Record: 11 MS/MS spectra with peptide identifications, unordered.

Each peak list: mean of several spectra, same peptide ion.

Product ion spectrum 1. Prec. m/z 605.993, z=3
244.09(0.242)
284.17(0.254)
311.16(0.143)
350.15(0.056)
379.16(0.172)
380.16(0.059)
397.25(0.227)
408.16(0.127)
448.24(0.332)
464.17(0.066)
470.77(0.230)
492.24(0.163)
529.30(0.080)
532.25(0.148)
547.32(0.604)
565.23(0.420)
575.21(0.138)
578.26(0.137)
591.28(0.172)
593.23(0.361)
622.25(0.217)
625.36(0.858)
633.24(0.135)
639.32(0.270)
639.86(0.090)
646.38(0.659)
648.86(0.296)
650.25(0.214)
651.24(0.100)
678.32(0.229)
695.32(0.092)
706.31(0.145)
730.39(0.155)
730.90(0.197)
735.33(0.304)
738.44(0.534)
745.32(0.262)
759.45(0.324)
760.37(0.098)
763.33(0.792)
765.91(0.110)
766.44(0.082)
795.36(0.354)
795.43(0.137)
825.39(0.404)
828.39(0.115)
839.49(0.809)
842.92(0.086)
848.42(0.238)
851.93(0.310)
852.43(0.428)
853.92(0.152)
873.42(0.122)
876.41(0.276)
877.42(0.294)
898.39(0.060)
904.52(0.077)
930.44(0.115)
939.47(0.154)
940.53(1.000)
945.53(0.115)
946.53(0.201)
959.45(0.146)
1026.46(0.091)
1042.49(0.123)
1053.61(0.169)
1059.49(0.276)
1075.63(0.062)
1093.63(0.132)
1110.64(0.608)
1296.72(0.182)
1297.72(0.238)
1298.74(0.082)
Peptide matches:
1. LN[Deamidated]GAYWGLTTLDLLHK (99%)
Elemental formula: C85H130N20O24
Fragment assignments:
244.09	N[Deamidated]GA internal
284.17	y2
350.15	YW internal
397.25	y3
470.77	y8 2+
547.32	y10-NH3 2+
625.36	y5
639.86	y11-H2O 2+
648.86	y11 2+
678.32	a6
706.31	b6
730.39	y12 2+
730.90	y12 2+ 13C
735.33	a7
738.44	y6
745.32	b7-H2O
763.33	b7
765.91	y13 2+
839.49	y7
842.92	y15-H2O 2+
848.42	a8
851.93	y15 2+
852.43	y15 2+ 13C
876.41	b8
877.42	b8 13C
940.53	y8
959.45	b9-H2O
1053.61	y9
1093.63	y10-NH3
1110.64	y10
1296.72	y11
1297.72	y11 13C
1298.74	y11 13C2

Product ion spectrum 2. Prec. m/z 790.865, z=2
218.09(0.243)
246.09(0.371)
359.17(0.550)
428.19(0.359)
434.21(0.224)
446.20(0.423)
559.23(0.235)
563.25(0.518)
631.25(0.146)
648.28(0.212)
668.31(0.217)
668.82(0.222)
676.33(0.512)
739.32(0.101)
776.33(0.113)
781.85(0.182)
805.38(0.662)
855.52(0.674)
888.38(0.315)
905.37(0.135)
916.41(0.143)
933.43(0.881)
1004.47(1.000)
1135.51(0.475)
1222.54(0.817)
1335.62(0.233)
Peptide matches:
1. NMLSMAQEIEQMR (99%)
Elemental formula: C63H109N19O22S3
Fragment assignments:
218.09	a2
246.09	b2
359.17	b3
428.19	b4-H2O
434.21	y3
446.20	b4
559.23	b5-H2O
563.25	y4
631.25	b6-NH3
648.28	b6
668.31	y11 2+
668.82	y11 2+ 13C
676.33	y5
776.33	b7
781.85	precursor-H2O 2+
805.38	y6
905.37	b8
916.41	y7-NH3
933.43	y7
1004.47	y8
1135.51	y9
1222.54	y10
1335.62	y11

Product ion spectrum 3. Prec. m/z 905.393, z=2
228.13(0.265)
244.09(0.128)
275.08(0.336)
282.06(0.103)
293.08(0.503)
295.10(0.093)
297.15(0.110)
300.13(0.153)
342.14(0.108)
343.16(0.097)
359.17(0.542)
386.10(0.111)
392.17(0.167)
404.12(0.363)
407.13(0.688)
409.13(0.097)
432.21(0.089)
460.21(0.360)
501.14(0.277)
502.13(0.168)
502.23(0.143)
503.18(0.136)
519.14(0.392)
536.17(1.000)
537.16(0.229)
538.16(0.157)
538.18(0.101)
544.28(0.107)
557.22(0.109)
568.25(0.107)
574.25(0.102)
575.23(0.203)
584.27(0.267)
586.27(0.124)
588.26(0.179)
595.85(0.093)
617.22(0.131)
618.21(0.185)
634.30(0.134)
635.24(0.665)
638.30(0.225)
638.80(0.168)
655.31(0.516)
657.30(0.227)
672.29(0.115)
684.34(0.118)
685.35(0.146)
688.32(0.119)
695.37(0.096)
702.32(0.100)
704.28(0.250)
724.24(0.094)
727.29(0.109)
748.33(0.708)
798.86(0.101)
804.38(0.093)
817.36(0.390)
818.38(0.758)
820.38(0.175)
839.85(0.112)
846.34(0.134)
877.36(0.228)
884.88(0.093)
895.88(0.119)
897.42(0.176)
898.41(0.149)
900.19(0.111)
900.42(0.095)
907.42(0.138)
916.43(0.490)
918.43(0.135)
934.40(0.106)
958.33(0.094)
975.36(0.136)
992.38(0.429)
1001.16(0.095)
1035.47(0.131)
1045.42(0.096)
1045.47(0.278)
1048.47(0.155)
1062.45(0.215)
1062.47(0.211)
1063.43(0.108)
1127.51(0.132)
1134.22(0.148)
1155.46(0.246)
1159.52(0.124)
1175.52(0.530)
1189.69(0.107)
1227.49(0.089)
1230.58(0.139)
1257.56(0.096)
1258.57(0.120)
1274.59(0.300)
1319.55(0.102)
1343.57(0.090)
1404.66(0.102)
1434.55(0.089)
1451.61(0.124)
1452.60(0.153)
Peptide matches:
1. NLMPQAYDELVENC[Carbamidomethyl]N (99%)
Elemental formula: C75H116N20O28S2
Organism: Zea mays
Fragment assignments:
228.13	b2
244.09	EN internal
275.08	y2-H2O
293.08	y2
297.15	PQA internal
342.14	b3-NH3
343.16	VEN internal
359.17	b3
386.10	ENC[Carbamidomethyl]-H2O internal
404.12	ENC[Carbamidomethyl] internal
407.13	y3
460.21	PQAY internal
503.18	VENC[Carbamidomethyl] internal
519.14	y4-NH3
536.17	y4
537.16	y4 13C
538.16	y4 13C2
575.23	PQAYD internal
584.27	b5
617.22	y5-H2O
618.21	y5-NH3
635.24	y5
655.31	b6
704.28	PQAYDE internal
748.33	y6
818.38	b7
877.36	y7
975.36	y8-NH3
992.38	y8
1045.42	b9-NH3
1062.45	b9
1155.46	y9
1175.52	b10
1257.56	b11-NH3
1258.57	b11-NH3 13C
1274.59	b11
1434.55	y12-NH3
1451.61	y12
1452.60	y12 13C

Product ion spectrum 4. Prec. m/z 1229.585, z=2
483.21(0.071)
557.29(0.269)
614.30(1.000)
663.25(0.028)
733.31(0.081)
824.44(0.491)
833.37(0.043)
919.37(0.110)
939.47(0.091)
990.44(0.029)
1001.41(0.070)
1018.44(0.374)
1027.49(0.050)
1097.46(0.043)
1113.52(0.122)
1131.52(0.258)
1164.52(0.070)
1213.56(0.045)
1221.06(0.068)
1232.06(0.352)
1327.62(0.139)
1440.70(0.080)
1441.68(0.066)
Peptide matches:
1. NAPEGTYDAVIVDSSDPIGPAQEL (90%)
Elemental formula: C106H164N26O41
Fragment assignments:
557.29	y5
614.30	y6
663.25	PEGTYD internal
733.31	b7
824.44	y8
919.37	b9
939.47	y9
990.44	a10
1001.41	b10-NH3
1018.44	b10
1113.52	y11
1131.52	b11
1213.56	b12-NH3
1221.06	precursor-NH3 2+
1327.62	y13
1440.70	y14
1441.68	y14 13C

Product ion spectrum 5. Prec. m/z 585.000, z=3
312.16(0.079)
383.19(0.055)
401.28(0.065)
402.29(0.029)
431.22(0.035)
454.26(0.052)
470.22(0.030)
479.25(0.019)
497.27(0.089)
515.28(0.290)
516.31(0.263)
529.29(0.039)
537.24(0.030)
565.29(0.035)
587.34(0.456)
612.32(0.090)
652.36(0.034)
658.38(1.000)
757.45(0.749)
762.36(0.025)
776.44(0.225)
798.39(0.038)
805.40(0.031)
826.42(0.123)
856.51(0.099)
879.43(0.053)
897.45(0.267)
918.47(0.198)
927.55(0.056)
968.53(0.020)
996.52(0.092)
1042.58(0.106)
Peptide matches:
1. LSTNVPVDAVVAADILR (99%)
Elemental formula: C77H133N21O25
Fragment assignments:
383.19	PVDA internal
401.28	y3
497.27	b5-H2O
515.28	b5
516.31	y4
587.34	y5
612.32	b6
658.38	y6
757.45	y7
826.42	b8
856.51	y8
879.43	b9-H2O
897.45	b9
927.55	y9
968.53	a10
996.52	b10
1042.58	y10

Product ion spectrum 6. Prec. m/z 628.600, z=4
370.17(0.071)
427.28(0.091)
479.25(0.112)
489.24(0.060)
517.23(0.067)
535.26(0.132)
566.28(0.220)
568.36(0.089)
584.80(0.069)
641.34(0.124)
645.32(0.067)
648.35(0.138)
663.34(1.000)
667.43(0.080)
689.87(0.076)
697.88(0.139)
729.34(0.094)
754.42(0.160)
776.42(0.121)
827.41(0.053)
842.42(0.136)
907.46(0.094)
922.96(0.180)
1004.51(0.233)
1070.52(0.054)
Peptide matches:
1. LLDIIVPHQEHVLPMIPSGGAFK (90%)
Elemental formula: C117H187N29O30S
Fragment assignments:
370.17	PSGGA internal
479.25	y5
517.23	PSGGAF internal
566.28	y6
568.36	b5
645.32	y7-H2O
648.35	b11 2+
663.34	y7
667.43	b6
697.88	b12 2+
754.42	b13 2+
776.42	y8
907.46	y9
922.96	y17 2+
1004.51	y10

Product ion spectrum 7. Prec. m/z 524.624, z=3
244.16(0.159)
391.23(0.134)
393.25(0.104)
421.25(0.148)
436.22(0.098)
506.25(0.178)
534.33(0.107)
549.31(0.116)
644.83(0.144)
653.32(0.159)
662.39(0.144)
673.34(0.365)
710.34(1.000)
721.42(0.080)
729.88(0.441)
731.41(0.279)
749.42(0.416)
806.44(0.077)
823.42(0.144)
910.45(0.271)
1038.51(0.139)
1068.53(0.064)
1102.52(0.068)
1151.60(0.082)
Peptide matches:
1. LLGHLQSLGFDFPK (99%)
Elemental formula: C75H114N18O19
Fragment assignments:
244.16	y2
391.23	y3
393.25	a4
421.25	b4
436.22	GHLQ internal
506.25	y4
534.33	b5
644.83	y11 2+
653.32	y5
662.39	b6
673.34	y12 2+
710.34	y6
721.42	a7
729.88	y13 2+
731.41	b7-H2O
749.42	b7
823.42	y7
910.45	y8
1038.51	y9
1151.60	y10

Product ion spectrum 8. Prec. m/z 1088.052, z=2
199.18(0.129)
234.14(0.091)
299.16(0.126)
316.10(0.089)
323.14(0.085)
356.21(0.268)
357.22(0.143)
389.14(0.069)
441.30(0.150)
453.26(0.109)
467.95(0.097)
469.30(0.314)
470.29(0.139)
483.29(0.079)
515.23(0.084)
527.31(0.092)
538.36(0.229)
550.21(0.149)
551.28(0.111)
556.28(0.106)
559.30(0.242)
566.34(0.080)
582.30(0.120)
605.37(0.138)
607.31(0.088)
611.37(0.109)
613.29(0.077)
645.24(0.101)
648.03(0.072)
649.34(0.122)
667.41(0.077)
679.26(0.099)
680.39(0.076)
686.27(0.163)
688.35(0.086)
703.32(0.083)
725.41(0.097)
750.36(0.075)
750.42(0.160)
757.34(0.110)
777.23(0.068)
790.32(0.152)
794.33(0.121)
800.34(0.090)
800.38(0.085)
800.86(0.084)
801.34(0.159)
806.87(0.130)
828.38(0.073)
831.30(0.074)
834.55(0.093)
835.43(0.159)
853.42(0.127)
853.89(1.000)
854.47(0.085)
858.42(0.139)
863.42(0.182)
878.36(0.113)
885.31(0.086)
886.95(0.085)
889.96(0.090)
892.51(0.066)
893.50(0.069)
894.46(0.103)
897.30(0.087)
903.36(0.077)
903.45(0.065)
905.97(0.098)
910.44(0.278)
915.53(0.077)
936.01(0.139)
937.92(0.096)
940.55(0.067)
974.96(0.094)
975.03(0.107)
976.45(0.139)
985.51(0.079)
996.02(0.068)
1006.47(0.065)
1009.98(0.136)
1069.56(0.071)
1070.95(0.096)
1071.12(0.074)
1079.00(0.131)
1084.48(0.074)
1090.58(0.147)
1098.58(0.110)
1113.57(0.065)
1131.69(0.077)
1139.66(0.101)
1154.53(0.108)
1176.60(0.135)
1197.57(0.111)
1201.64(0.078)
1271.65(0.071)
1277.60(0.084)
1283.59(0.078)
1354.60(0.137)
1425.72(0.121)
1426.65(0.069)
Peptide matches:
1. LLELPPSAAEAADFVAEFER (90%)
Elemental formula: C99H151N23O32
Fragment assignments:
199.18	a2
356.21	b3
357.22	b3 13C
441.30	a4
453.26	LELP internal
469.30	b4
538.36	a5
566.34	b5
750.36	y6
750.42	b7
853.89	y16 2+
892.51	b9
893.50	b9 13C
910.44	y17 2+
974.96	y18 2+
1079.00	precursor-H2O 2+
1154.53	y10
1283.59	y11
1354.60	y12
1425.72	b14

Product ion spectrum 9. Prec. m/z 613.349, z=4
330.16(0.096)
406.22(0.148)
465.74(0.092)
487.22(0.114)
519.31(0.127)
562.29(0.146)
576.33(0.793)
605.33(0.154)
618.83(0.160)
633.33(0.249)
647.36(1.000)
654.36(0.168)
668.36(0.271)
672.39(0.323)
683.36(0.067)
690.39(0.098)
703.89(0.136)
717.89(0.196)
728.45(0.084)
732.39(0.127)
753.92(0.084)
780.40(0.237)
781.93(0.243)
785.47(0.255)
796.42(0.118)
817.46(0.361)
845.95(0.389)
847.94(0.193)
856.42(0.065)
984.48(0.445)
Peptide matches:
1. NSERPSKPLQVVVAGAGLAGLSTAK (90%)
Elemental formula: C106H184N32O34
Organism: Zea mays
Fragment assignments:
406.22	y4
487.22	b4
519.31	y5
576.33	y6
618.83	b11 2+
647.36	y7
668.36	b12 2+
717.89	b13 2+
781.93	b15 2+
817.46	y9
845.95	b17 2+

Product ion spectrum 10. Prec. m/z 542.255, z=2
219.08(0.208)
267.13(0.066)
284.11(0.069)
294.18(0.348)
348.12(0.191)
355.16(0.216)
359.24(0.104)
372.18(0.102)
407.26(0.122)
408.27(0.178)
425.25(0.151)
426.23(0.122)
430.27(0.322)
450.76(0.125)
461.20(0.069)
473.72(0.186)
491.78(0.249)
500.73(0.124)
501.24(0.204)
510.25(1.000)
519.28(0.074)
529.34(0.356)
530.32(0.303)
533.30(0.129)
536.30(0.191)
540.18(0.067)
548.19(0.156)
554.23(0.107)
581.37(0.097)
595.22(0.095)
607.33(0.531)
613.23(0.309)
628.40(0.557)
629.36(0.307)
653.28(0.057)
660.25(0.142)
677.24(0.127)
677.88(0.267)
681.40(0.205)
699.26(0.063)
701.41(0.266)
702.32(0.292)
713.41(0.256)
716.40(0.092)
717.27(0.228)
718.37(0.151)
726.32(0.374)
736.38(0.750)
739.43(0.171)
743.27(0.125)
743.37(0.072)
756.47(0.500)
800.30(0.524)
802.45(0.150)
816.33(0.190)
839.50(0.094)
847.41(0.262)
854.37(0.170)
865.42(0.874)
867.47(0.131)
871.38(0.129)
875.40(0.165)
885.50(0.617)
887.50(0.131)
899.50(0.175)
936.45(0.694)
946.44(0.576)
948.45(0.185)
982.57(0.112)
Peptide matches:
1. M[Oxidation]AEEAELFK (99%)
Elemental formula: C47H74N10O17S
Fragment assignments:
219.08	b2
284.11	b3-CH4SO
294.18	y2
348.12	b3
407.26	y3
510.25	precursor-CH4SO 2+
519.28	y4-NH3
536.30	y4
548.19	b5
607.33	y5
613.23	b6-CH4SO
677.24	b6
718.37	y6-H2O
726.32	b7-CH4SO
736.38	y6
847.41	y7-H2O
865.42	y7
936.45	y8

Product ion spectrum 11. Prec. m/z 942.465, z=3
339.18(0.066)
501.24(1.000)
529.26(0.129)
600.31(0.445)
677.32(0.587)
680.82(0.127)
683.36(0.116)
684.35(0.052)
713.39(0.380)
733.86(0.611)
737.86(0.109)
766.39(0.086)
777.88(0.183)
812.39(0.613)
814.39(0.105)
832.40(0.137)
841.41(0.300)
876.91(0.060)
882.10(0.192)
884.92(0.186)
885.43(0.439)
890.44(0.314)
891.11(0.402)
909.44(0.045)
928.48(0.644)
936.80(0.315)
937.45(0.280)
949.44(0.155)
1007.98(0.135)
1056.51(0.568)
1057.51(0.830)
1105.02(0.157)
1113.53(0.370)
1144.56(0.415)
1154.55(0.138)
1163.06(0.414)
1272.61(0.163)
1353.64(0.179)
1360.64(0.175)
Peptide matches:
1. MLTHSLEPFPAEISQSESQLVYYR (99%)
Elemental formula: C127H193N31O40S
Fragment assignments:
501.24	y3
600.31	y4
677.32	b12 2+
713.39	y5
733.86	b13 2+
812.39	b7
832.40	b15-H2O 2+
841.41	b15 2+
876.91	y15-NH3 2+
884.92	b16 2+
885.43	y15 2+
909.44	b8
928.48	y7
949.44	b17 2+
1056.51	b9
1105.02	b20-NH3 2+
1113.53	b20 2+
1144.56	y9
1154.55	b21-NH3 2+
1163.06	b21 2+
1272.61	y10
1353.64	b12

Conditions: Species of origin: Zea mays. Method used for fragmentation: CID.